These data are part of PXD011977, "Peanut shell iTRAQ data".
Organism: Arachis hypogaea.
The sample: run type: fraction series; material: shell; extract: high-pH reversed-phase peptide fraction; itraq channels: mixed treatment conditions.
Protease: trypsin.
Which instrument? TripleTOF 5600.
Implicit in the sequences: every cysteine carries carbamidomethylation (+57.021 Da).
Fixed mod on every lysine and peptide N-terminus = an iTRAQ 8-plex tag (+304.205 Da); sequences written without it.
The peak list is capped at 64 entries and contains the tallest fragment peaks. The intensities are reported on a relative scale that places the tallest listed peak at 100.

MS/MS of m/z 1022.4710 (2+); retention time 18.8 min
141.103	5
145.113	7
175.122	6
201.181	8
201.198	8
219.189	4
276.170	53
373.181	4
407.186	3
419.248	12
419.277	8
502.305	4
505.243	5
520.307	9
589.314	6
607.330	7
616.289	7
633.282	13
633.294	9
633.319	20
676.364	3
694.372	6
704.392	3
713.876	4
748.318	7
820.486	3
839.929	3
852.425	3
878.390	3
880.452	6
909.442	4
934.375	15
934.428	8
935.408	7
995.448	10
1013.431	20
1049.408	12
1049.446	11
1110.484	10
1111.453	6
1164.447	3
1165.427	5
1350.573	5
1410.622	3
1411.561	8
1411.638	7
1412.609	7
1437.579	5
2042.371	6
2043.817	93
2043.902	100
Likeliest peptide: NTSSWDDWDQNDTR
Match probability: 99%
Modified residues: only the fixed ones | Molecular formula: C78[13C]7H122N25[15N]O33 | Calculated monoisotopic mass: 2042.8873 Da | Bond coverage: 12 of 13
Fragment annotation: 175.122 is y1; 276.170 is y2; 373.181 is y3-H2O; 419.248 is b1; 502.305 is b2-H2O; 505.243 is y4; 520.307 is b2; 589.314 is b3-H2O; 607.330 is b3; 633.294 is y5; 676.364 is b4-H2O; 694.372 is b4; 748.318 is y6; 880.452 is b5; 1013.431 is precursor-H2O²⁺; 1049.446 is y8; 1110.484 is b7; 1164.447 is y9; 1411.638 is b9; 1437.579 is y11; 2043.902 is precursor